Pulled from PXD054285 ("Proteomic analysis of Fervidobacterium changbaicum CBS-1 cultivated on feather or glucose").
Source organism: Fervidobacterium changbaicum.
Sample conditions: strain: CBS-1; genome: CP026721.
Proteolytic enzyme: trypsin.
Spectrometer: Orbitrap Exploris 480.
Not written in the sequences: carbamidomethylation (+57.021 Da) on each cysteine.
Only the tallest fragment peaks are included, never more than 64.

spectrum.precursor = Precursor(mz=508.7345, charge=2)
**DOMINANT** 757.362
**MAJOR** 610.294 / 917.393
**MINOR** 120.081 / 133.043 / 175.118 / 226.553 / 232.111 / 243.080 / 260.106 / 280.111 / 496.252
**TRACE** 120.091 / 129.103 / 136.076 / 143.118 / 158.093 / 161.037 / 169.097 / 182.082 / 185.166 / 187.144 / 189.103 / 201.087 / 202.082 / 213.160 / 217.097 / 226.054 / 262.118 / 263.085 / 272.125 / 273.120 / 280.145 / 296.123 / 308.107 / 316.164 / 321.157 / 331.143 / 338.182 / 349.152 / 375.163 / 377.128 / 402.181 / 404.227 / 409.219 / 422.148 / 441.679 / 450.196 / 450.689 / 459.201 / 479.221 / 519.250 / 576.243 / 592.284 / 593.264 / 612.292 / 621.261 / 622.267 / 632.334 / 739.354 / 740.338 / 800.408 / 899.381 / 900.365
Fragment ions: [(175.12, "y1 +R"), (338.18, "y2 +Y"), (409.22, "y3 +A"), (496.25, "y4 +S"), (610.29, "y5 +N"), (757.36, "y6 +F"), (917.39, "y7 +C"), (459.20, "y7++"), (260.11, "b2 +VC"), (158.09, "y1-NH3"), (321.16, "y2-NH3"), (479.22, "y4-NH3"), (592.28, "y5-H2O"), (593.26, "y5-NH3"), (739.35, "y6-H2O"), (740.34, "y6-NH3"), (899.38, "y7-H2O"), (900.37, "y7-NH3"), (450.20, "y7-H2O++"), (450.69, "y7-NH3++"), (232.11, "a2"), (202.08, "NS internal"), (262.12, "FN internal"), (273.12, "NSA internal"), (280.11, "CF-CO internal"), (308.11, "CF internal"), (331.14, "FNS-H2O internal"), (349.15, "FNS internal"), (422.15, "CFN internal"), (120.08, "F immonium"), (133.04, "C(cam) immonium"), (136.08, "Y immonium")]
Top candidate: VCFNSAYR
Probability correct: 99%
Mods: only the fixed ones
Elemental formula: C44H65N13O13S
Monoisotopic mass: 1015.4546 Da
Explained intensity: 81%
Cleavages seen: 7 of 7
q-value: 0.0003
Source protein: YeeE/YedE family protein (CBS1_01885, A0ABX5QQ89)
Order not fixed by the main ion series: none